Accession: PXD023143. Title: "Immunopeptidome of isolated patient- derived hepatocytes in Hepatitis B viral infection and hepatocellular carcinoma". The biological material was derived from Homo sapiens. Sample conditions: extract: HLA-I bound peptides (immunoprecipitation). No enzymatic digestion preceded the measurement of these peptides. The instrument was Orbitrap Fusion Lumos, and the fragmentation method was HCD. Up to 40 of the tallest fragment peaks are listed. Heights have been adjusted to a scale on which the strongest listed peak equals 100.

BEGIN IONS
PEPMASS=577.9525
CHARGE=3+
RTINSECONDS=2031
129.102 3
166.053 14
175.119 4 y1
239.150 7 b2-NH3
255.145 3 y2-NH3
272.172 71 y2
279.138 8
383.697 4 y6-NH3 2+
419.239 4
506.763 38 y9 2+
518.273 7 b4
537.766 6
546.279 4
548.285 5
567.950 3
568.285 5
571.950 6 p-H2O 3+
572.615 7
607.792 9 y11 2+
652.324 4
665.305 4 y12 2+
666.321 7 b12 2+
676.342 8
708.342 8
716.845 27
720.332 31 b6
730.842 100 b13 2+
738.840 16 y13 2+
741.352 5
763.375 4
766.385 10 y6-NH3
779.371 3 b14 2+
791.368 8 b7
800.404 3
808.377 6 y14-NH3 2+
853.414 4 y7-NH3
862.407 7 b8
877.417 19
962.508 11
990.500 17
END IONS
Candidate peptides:
1. VRFDSDAASPREEPR | 99%
PTMs: none | Chemical formula: C72H114N24O26 | Matched intensity: 68% | Bond coverage: 9 of 14 | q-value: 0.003 | Protein match: HLA class I histocompatibility antigen, B alpha chain (HLA-B, P01889) | Location: 58-72 | Neutral mass: 1730.836 Da
Likely co-fragmented peptide: RYVEQSNLM(+15.99) (2+), giving y1 166.053, y2 279.138, b3 419.239, b4 548.285, b5 676.342, b6 763.375, b7 877.417, b8 990.500